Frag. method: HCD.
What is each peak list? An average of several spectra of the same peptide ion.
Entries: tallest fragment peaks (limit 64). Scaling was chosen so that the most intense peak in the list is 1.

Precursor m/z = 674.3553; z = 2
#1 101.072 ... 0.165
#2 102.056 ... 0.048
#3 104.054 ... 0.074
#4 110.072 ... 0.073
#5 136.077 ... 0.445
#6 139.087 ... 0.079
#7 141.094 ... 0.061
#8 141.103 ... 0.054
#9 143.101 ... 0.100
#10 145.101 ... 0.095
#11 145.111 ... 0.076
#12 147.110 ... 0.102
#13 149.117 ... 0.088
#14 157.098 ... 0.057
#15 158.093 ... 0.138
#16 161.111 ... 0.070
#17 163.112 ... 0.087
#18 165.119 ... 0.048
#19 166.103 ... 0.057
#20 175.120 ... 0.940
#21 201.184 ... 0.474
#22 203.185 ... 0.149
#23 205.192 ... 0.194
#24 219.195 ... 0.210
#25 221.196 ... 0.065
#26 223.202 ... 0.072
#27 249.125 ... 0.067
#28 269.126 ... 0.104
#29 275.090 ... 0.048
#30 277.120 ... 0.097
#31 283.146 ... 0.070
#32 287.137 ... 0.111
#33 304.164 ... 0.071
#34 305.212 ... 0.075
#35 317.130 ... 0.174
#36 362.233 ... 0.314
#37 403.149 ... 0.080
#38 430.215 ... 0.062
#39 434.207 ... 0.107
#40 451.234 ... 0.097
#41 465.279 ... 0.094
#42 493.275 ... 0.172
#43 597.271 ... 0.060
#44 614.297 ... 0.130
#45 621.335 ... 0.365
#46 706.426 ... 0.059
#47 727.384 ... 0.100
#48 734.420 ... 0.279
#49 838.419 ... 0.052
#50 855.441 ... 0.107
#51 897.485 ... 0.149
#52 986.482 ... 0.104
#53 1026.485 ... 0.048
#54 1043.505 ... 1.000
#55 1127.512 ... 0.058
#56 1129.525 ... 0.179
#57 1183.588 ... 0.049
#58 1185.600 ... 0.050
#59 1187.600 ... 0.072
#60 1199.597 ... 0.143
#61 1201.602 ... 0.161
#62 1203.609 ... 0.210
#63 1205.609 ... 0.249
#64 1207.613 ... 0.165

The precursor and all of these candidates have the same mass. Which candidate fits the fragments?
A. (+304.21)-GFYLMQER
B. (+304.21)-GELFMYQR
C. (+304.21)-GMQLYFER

Which one? C, (+304.21)-GMQLYFER. b and y ion matches: 4 for A, 4 for B and 12 for C.

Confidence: 0.99
Assigned peaks:
ion	m/z
y1	175.120
y2	304.164
y3	451.234
y4	614.297
y5	727.384
y6	855.441
y7	986.482
b1	362.233
b2	493.275
b3	621.335
b4	734.420
b5	897.485
y1-NH3	158.093
y2-NH3	287.137
y3-NH3	434.207
y4-NH3	597.271
y6-NH3	838.419
a2	465.279
a4	706.426
internal FE-CO	249.125
internal FE	277.120
imm. Q	101.072
imm. E	102.056
imm. M	104.054
imm. Y	136.077
whole tag	305.212